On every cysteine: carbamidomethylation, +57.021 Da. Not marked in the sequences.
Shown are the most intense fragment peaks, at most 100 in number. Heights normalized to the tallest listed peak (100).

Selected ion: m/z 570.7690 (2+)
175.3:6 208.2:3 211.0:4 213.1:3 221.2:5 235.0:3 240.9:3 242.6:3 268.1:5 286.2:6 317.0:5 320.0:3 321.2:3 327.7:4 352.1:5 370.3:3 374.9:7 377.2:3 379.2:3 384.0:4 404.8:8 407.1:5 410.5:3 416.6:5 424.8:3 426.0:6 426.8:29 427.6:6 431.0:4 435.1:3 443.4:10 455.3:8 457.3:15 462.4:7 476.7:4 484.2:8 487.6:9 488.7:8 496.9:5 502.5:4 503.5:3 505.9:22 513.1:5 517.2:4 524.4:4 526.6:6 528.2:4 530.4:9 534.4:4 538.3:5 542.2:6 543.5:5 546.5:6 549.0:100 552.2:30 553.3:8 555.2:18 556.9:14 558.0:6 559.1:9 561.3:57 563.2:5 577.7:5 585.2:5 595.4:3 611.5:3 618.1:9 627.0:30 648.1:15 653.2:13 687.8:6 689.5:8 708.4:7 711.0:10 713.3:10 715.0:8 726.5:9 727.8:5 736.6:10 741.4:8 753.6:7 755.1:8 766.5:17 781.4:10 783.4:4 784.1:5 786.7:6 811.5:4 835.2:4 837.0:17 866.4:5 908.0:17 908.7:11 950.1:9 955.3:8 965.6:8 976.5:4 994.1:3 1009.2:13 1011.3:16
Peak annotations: {"precursor-H2O^2+": 561.3, "y4": 505.9, "y7": 837.0, "y5": 653.2, "y9": 1009.2}
Proposed peptide: MTAAIM(ox)TEEK
Probability correct: 99%
Modified residues: oxidation on M6
Precursor mass error: +2.8 ppm
Share of listed intensity explained: 13%
Precursor neutral mass: 1139.523 Da
Stretches of unproven order: T2-A3, A4-I5, T7-K10

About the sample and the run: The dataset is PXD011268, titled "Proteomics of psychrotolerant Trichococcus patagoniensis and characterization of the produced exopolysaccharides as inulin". The sample was taken from Trichococcus patagoniensis. The sample: strain: DSM 18806T; material: cells; treatment: growth at 30 °C; extract: French press lysate, in-gel tryptic digest; fraction: gel slice a. Protein digestion was performed with trypsin. Acquisition: CID on LTQ Orbitrap. Expect fragment mass errors of up to 0.5 m/z.